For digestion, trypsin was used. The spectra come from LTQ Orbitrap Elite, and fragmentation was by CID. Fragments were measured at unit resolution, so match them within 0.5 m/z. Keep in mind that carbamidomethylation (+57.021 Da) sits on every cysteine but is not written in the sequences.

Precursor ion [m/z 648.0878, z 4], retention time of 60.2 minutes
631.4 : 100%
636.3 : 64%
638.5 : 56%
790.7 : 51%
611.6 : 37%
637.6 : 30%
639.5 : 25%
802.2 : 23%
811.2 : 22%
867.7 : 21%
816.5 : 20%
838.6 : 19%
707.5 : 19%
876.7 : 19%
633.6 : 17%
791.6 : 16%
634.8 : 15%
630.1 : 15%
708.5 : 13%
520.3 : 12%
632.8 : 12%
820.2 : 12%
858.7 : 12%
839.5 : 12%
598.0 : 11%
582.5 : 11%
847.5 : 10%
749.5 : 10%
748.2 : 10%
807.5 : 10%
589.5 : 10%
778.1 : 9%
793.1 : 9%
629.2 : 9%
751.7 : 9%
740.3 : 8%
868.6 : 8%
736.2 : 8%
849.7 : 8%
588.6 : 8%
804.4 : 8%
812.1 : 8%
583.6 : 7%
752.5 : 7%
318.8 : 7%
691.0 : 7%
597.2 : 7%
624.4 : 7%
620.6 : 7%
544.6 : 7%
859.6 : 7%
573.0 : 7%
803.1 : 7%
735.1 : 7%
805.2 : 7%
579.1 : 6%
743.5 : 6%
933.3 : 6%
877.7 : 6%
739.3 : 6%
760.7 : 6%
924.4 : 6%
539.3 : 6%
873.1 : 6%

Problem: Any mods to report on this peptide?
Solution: No, nothing to report.

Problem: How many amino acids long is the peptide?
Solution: 22 amino acid residues.

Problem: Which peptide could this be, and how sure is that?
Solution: EEEKLESHLQNLSTLMAPTYKK 99%

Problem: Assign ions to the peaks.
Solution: 318.8 -> y5(2+); 539.3 -> y4; 611.6 -> y16(3+); 629.2 -> b5; 636.3 -> y5; 707.5 -> y6; 740.3 -> b6-H2O; 748.2 -> y13(2+); 778.1 -> y20(3+); 820.2 -> b14(2+); 838.6 -> y7; 839.5 -> y7+i; 867.7 -> b15-H2O(2+); 873.1 -> y15(2+); 876.7 -> b15(2+)

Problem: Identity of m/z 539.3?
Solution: m/z 539.3 is labelled y4, which refers to the last 4 residues (TYKK), charge 1+.

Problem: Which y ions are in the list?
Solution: y4, y5, y6, y7, y13, y15, y16 and y20.

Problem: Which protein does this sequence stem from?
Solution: Methylcytosine dioxygenase TET2 (TET2, Q6N021), residues 1318 to 1339.

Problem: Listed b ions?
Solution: b5, b14 and b15.